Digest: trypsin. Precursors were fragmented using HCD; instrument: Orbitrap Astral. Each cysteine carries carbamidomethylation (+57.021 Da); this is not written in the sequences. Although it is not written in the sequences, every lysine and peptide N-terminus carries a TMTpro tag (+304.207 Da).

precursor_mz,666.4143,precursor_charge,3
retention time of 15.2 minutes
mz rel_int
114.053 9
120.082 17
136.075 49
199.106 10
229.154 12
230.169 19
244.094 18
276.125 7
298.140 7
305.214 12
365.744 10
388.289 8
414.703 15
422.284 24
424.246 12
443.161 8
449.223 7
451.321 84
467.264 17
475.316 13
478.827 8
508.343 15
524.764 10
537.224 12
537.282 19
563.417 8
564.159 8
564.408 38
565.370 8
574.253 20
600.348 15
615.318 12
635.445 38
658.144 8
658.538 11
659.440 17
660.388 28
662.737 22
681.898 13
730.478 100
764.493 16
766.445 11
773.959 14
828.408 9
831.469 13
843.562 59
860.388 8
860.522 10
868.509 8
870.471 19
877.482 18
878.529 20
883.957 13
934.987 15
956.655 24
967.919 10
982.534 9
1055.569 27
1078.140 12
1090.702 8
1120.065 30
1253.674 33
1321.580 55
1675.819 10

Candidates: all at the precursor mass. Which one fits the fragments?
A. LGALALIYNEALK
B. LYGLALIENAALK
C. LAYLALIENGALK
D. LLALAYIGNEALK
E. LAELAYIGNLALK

A, namely LGALALIYNEALK. Counting the matched b and y ions gives 10 for A, 3 for B, 3 for C, 5 for D and 3 for E.

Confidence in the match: almost certain
Peak labels:
| m/z | ion |
|---|---|
| 730.48 | b5 |
| 451.32 | y1 |
| 843.56 | b6 |
| 136.08 | imm(Y) |
| 564.41 | y2 |
| 635.45 | y3 |
| 956.66 | b7 |
| 878.53 | y5 |
| 659.44 | b4 |
| 764.49 | y4 |
| 475.32 | b2 |
| 305.21 | intact tag |
| 860.52 | y5-H2O |